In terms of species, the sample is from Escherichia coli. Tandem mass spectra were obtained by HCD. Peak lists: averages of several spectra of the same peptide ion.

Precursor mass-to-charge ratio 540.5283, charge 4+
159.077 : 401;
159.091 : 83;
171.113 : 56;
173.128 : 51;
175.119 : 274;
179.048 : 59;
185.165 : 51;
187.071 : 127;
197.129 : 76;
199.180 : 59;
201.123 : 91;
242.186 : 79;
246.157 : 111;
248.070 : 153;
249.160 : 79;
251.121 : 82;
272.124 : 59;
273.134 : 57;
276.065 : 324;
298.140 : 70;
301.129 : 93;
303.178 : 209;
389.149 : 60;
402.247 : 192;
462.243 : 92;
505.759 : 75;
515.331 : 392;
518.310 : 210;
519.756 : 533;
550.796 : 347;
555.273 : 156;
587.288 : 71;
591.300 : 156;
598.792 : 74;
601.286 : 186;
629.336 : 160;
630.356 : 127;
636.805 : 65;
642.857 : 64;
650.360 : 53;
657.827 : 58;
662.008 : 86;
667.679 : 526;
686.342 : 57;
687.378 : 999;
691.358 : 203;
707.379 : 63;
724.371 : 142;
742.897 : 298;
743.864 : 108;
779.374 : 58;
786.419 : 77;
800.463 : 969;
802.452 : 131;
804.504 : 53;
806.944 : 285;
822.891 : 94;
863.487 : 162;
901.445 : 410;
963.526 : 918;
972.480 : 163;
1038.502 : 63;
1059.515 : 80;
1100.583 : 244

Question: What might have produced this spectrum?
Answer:
- SAN[Deamidated]C[Carbamidomethyl]LKAEAIHYIGDLVQR	secure

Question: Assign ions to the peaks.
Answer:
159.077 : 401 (b2);
159.091 : 83 (?);
171.113 : 56 (internal-IG);
173.128 : 51 (?);
175.119 : 274 (y1);
179.048 : 59 (?);
185.165 : 51 (?);
187.071 : 127 (internal-AN[Deamidated]);
197.129 : 76 (?);
199.180 : 59 (?);
201.123 : 91 (?);
242.186 : 79 (internal-LK);
246.157 : 111 (?);
248.070 : 153 (internal-N[Deamidated]C[Carbamidomethyl]-CO);
249.160 : 79 (?);
251.121 : 82 (?);
272.124 : 59 (internal-AEA);
273.134 : 57 (internal-HY-CO);
276.065 : 324 (internal-N[Deamidated]C[Carbamidomethyl]);
298.140 : 70 (?);
301.129 : 93 (internal-HY);
303.178 : 209 (y2);
389.149 : 60 (internal-N[Deamidated]C[Carbamidomethyl]L);
402.247 : 192 (y3);
462.243 : 92 (?);
505.759 : 75 (?);
515.331 : 392 (y4);
518.310 : 210 (?);
519.756 : 533 (?);
550.796 : 347 (y9++);
555.273 : 156 (?);
587.288 : 71 (?);
591.300 : 156 (?);
598.792 : 74 (b11++);
601.286 : 186 (?);
629.336 : 160 (y16+++);
630.356 : 127 (y5);
636.805 : 65 (?);
642.857 : 64 (y11++);
650.360 : 53 (?);
657.827 : 58 (?);
662.008 : 86 (?);
667.679 : 526 (y17+++);
686.342 : 57 (?);
687.378 : 999 (y6);
691.358 : 203 (y18+++);
707.379 : 63 (y12++);
724.371 : 142 (?);
742.897 : 298 (y13++);
743.864 : 108 (?);
779.374 : 58 (?);
786.419 : 77 (?);
800.463 : 969 (y7);
802.452 : 131 (?);
804.504 : 53 (?);
806.944 : 285 (y14++);
822.891 : 94 (b15++);
863.487 : 162 (y15++);
901.445 : 410 (?);
963.526 : 918 (y8);
972.480 : 163 (?);
1038.502 : 63 (?);
1059.515 : 80 (b10);
1100.583 : 244 (y9)

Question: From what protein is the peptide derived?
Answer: DNA-directed RNA polymerase subunit alpha (rpoA, P0A7Z4), residues 266 to 284.

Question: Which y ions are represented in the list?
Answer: y1, y2, y3, y4, y5, y6, y7, y8, y9, y11, y12, y13, y14, y15, y16, y17 and y18.

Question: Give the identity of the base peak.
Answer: mz=687.378; ion=y6; description=the last 6 residues (GDLVQR), charge 1+